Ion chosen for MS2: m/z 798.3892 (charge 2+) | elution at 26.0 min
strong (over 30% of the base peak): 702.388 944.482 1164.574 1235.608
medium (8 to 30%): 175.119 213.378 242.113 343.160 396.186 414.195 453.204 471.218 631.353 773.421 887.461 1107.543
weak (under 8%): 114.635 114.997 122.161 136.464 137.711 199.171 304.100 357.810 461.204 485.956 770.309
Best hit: TGTTAGYGNAANTQIR
Est. probability: 0.99
Alternative assignments: -
Molecular formula: C65H106N22O25
Theoretical neutral mass: 1594.7699 Da
Precursor error: -3.8 ppm
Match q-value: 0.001
Observed mass: 1594.764 Da
Residues the ladder does not order: T1-T4, N12-I15
Marked peaks:
  175.119 y1
  242.113 b3-H2O
  343.160 b4-H2O
  414.195 b5-H2O
  471.218 b6-H2O
  631.353 y5
  702.388 y6
  773.421 y7
  887.461 y8
  944.482 y9
  1107.543 y10
  1164.574 y11
  1235.608 y12

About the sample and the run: The sample comes from Maribacter sp. MAR_2009_72. Experimental condition: strain: MAR_2009_72 (DSM 29384); material: cells; medium: HaHa_100V with 0.3 g/L casamino acids; treatment: galactose; dose: 2 g/L; time: harvest at OD600 0.25. Proteolysis was carried out with trypsin. Fragmentation: HCD; instrument: Q Exactive HF.